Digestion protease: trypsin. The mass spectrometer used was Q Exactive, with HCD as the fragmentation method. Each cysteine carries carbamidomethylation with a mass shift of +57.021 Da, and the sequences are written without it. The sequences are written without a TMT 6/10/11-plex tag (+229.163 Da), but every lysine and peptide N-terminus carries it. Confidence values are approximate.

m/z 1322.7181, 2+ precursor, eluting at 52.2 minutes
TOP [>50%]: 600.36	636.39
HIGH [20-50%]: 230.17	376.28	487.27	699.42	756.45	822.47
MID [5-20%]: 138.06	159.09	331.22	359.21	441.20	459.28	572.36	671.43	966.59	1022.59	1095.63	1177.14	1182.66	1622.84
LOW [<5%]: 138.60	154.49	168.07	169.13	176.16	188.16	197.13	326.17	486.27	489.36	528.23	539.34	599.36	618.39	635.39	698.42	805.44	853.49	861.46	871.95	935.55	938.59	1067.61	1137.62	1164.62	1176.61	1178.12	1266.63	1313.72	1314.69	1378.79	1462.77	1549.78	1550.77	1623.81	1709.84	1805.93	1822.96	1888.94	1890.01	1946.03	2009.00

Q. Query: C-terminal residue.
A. Lysine [K].

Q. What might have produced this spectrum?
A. EQIVGPLESPVEDSLWPYK
Conf.: confident, 99%

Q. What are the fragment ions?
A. 159.09 -> imm. W | 169.13 -> int PV-28 | 197.13 -> int PV | 230.17 -> tag ion | 326.17 -> int PVE | 331.22 -> a1 | 359.21 -> b1 | 376.28 -> y1 | 441.20 -> int PVED | 459.28 -> a2 | 487.27 -> b2 | 528.23 -> int PVEDS | 539.34 -> y2 | 572.36 -> a3 | 600.36 -> b3 | 618.39 -> y3-18 | 636.39 -> y3 | 671.43 -> a4 | 699.42 -> b4 | 756.45 -> b5 | 805.44 -> y4-17 | 822.47 -> y4 | 853.49 -> b6 | 935.55 -> y5 | 938.59 -> a7 | 966.59 -> b7 | 1022.59 -> y6 | 1095.63 -> b8 | 1137.62 -> y7 | 1164.62 -> b9-18 | 1182.66 -> b9 | 1266.63 -> y8 | 1313.72 -> prec-18^2 | 1378.79 -> b11 | 1462.77 -> y10 | 1549.78 -> y11 | 1622.84 -> b13 | 1805.93 -> b15-17 | 1822.96 -> b15 | 1946.03 -> y15

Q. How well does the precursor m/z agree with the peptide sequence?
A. The expected m/z is 1322.7174, making the error +0.6 ppm.